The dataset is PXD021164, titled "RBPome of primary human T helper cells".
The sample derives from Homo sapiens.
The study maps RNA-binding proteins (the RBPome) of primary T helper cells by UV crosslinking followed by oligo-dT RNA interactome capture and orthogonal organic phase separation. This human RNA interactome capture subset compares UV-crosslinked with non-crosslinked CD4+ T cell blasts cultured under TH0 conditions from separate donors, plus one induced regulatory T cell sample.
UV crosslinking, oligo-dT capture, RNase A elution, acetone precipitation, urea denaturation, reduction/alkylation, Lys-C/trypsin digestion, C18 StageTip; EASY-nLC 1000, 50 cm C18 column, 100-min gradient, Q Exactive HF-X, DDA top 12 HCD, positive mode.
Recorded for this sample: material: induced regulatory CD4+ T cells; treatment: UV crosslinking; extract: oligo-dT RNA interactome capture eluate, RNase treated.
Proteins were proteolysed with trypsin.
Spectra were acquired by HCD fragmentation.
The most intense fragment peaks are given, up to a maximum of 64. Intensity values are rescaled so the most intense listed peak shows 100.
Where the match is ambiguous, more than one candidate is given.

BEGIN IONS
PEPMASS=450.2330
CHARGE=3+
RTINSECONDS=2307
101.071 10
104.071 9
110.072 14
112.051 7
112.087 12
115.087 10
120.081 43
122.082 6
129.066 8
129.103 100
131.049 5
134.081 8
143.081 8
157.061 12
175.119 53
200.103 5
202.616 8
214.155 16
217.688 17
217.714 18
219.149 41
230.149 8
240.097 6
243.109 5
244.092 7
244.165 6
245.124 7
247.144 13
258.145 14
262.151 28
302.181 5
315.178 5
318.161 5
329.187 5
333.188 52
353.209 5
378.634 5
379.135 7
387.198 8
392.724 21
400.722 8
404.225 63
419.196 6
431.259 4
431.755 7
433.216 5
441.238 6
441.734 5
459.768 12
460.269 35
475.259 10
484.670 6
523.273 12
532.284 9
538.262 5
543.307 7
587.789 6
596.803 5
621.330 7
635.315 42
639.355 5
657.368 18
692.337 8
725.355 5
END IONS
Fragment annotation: {"129.10": "a1+", "175.12": "y1+", "120.08": "imm. F", "635.32": "y5+", "258.15": "a2+", "523.27": "b9++", "112.09": "imm. R-NH3", "101.07": "imm. Q", "532.28": "y9++", "587.79": "b10++", "596.80": "y10++", "318.16": "y5++", "538.26": "y4+", "433.22": "y3-H2O+"}
Candidates, best first: {"(cam)-VEQATKPSFER": 0.80}